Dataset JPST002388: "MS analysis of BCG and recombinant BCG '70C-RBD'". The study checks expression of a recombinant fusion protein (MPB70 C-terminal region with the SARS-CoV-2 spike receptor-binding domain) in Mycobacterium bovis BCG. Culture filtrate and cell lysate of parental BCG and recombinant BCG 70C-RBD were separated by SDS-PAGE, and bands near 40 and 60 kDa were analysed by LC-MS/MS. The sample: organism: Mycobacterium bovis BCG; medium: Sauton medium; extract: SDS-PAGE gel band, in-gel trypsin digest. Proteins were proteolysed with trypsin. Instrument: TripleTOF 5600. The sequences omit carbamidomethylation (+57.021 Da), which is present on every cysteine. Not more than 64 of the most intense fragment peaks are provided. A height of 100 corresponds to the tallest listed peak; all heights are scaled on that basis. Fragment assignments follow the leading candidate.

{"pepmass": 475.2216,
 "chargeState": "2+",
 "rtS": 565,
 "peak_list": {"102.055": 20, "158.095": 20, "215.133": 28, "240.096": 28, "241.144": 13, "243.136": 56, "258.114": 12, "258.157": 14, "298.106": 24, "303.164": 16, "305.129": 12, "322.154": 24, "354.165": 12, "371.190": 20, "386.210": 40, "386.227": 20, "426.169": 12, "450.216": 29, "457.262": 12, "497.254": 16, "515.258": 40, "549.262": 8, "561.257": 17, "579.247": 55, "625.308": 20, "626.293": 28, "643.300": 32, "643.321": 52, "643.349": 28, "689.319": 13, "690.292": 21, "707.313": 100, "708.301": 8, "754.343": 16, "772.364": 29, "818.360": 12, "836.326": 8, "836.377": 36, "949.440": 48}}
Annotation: 322.154 [y2], 450.216 [y4], 579.247 [y5], 707.313 [y6], 354.165 [y6^2], 836.377 [y7], 243.136 [b2], 371.190 [b3], 158.095 [y1-NH3], 258.157 [y2-CH4SO], 305.129 [y2-NH3], 386.210 [y4-CH4SO], 515.258 [y5-CH4SO], 561.257 [y5-H2O], 643.321 [y6-CH4SO], 689.319 [y6-H2O], 690.292 [y6-NH3], 772.364 [y7-CH4SO], 818.360 [y7-H2O], 215.133 [a2], 949.440 [prec], 240.096 [int EQ-H2O], 258.114 [int EQ], 102.055 [immonium E]
Candidate peptides:
1. IEQEGAM(+15.99)R - 0.99
PTMs: oxidation on M7
Formula: C37H64N12O15S
Calculated monoisotopic mass: 948.4335 Da
Precursor mass error: -5.1 ppm
Intensity explained: 74%
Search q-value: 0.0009
Observed mass: 948.429 Da